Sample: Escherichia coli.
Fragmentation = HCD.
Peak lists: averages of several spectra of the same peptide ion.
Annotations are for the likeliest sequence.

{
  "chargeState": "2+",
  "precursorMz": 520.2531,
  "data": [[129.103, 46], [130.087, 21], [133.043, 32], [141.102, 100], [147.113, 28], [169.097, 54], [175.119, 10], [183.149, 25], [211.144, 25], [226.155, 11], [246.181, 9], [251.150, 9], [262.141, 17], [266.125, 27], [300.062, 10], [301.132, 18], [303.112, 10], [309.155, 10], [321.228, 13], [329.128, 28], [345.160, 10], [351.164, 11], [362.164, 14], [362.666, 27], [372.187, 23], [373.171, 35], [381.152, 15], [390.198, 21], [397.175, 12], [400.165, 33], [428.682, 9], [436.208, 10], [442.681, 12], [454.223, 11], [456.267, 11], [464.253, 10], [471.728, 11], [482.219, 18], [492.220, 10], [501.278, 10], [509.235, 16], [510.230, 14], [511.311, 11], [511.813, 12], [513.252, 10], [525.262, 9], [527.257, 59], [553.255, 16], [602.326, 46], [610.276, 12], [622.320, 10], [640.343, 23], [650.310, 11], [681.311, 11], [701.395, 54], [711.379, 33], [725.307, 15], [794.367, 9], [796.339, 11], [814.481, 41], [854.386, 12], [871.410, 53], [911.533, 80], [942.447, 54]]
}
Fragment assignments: 147.113 y1 +K; 262.141 y2 +D; 390.198 y3 +Q; 527.257 y4 +H; 640.343 y5 +L; 711.379 y6 +A; 871.410 y7 +C(cam); 436.208 y7^2+; 942.447 y8 +A; 471.728 y8^2+; 169.097 b2 +PA; 329.128 b3 +C(cam); 400.165 b4 +A; 513.252 b5 +L; 650.310 b6 +H; 129.103 y1-H2O; 130.087 y1-NH3; 372.187 y3-H2O; 373.171 y3-NH3; 510.230 y4-NH3; 854.386 y7-NH3; 141.102 a2; 301.132 a3; 622.320 a6; 251.150 internal LH; 266.125 internal HQ; 303.112 internal AC(cam)A; 345.160 internal C(cam)AL; 381.152 internal HQD; 482.219 internal C(cam)ALH; 133.043 C(cam) immonium
Likeliest peptide: PAC(cam)ALHQDK (confidence 99%)
Formula: C43H70N14O14S | Order taken from the database: none